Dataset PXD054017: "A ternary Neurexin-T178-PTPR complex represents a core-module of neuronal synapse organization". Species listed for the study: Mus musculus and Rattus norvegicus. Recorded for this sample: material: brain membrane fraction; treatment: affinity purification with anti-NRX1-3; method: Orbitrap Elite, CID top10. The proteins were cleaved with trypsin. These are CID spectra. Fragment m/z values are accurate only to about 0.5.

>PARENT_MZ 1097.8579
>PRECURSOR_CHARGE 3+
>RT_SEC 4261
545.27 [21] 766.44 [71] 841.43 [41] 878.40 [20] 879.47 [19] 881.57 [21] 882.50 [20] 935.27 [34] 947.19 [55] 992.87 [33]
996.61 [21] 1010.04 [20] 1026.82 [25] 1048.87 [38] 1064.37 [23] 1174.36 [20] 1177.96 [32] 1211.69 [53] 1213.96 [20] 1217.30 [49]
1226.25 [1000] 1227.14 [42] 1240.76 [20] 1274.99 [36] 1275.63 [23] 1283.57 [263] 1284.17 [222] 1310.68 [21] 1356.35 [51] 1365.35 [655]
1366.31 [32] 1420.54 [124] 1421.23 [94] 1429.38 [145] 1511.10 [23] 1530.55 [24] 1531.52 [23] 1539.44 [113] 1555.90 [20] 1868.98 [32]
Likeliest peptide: TLGYQYDPEQLDLAENMVSQN[Deamidated]DGSFISKK
Estimated probability: 85%
Other candidates: TLGYQYDPEQLDLAENMVSQ[Deamidated]NDGSFISKK, probability 5%
Elemental formula: C143H219N35O52S
Share of listed intensity explained: 72%
Backbone bonds with an ion: 15 of 28
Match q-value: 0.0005
Residues the ladder does not order: Y6-D7, E9-L11, L13-E15, N16-M17, S19-Q20, G23-K29
Marked peaks (top candidate): 1226.25: y22^2; 1365.35: y24^2; 1429.38: y25^2; 1420.54: y25-H2O^2 or y25-NH3^2; 1539.44: y27^2; 766.44: y7; 1211.69: y11; 1356.35: y24-H2O^2; 1217.30: y22-H2O^2; 841.43: b7; 935.27: y17^2; 992.87: y18^2; 1177.96: y21^2; 1868.98: y17; 1026.82: y27^3; 1511.10: y26^2; 1064.37: y28^3; 545.27: b5-H2O; 1310.68: y12; 881.57: y8; 996.61: y9; 1555.90: y14